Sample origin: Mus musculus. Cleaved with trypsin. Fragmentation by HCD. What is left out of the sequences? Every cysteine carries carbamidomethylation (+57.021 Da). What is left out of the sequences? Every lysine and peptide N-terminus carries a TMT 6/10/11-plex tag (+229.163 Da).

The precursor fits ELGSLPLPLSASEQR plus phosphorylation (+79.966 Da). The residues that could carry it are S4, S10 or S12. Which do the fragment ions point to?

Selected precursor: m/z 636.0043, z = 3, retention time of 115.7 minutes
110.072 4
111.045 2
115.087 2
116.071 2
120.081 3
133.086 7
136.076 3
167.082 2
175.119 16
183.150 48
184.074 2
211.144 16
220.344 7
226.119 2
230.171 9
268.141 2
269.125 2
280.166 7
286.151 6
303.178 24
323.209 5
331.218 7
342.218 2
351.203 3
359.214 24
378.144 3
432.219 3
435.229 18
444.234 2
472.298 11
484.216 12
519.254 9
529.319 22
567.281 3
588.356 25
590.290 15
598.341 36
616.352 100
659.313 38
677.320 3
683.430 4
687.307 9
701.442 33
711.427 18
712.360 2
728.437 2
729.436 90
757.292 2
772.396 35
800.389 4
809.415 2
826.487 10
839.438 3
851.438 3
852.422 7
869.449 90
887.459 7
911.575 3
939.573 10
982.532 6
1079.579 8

With the modification on S10 there is a fit to y4 at 519.254 and y5 at 590.290; with it on S12 there is not. Evidence: y8 2+ at 484.216, b4 at 616.352 and b5 at 729.436. Fits S10. Does not fit S4. Site: S10. Peptide: ELGSLPLPLS(+79.97)ASEQR.

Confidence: 99%
Fragment annotation:
y1 +R: 175.12
y2 +Q: 303.18
y3 +E: 432.22
y4 +S: 519.25
y5 +A: 590.29
y6 +S(+79.97): 757.29
y8 2+ +PL: 484.22
b1 +E: 359.21
b2 +L: 472.30
b3 +G: 529.32
b4 +S: 616.35
b5 +L: 729.44
b6 +P: 826.49
b7 +L: 939.57
y2-NH3: 286.15
y6-H3PO4: 659.31
y7-H3PO4: 772.40
y8-H3PO4: 869.45
y8-H3PO4 2+: 435.23
y9-H3PO4: 982.53
y10-H3PO4: 1079.58
b4-H2O: 598.34
b5-H2O: 711.43
a1: 331.22
a4: 588.36
a5: 701.44
a7: 911.58
internal LP-CO: 183.15
internal LP: 211.14
internal PLS(+79.97): 378.14
tag ion: 230.17